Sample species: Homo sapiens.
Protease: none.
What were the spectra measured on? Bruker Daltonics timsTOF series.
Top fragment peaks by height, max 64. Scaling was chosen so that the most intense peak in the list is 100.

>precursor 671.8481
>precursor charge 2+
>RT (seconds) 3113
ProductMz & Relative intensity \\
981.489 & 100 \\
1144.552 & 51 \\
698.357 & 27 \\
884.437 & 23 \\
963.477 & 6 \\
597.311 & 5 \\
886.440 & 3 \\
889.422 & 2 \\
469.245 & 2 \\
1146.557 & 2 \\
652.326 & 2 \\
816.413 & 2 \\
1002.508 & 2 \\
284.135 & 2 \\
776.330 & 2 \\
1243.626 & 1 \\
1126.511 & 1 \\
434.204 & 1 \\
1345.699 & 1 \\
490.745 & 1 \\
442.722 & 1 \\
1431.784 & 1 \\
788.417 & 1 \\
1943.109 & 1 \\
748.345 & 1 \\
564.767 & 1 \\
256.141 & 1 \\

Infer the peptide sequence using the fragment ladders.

A precursor at m/z 671.8481 with charge 2+ means a neutral mass of 1341.682 Da.

y ladder, starting at 19.018 for water plus a proton, read from the C-terminus:
y ion 597.311: +578.293 = a gap (residues unknown)
y ion 698.357: +101.046 = T
y ion 884.437: +186.080 = W
y ion 981.489: +97.052 = P
y ion 1144.552: +163.063 = Y
y ion 1243.626: +99.074 = V
The whole peptide (MH+) lies 99.06 above the last y ion, matching V

Combined: VVYPWT[gap 578.293]. These steps give only the mass of each gap.

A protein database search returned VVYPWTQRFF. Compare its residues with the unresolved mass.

- QRFF: calculated 578.297, observed 578.293
Its calculated mass is 1341.687 Da, and the precursor gives 1341.682.

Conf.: 0.99
Ion assignments:
- y7, 981.489
- y8, 1144.552
- y5, 698.357
- y6, 884.437
- y7-H2O, 963.477
- y4, 597.311
- internal PWTQRF, 816.413
- internal PW, 284.135
- y9, 1243.626
- y6-NH3²⁺, 434.204
- y6²⁺, 442.722
- internal PW-CO, 256.141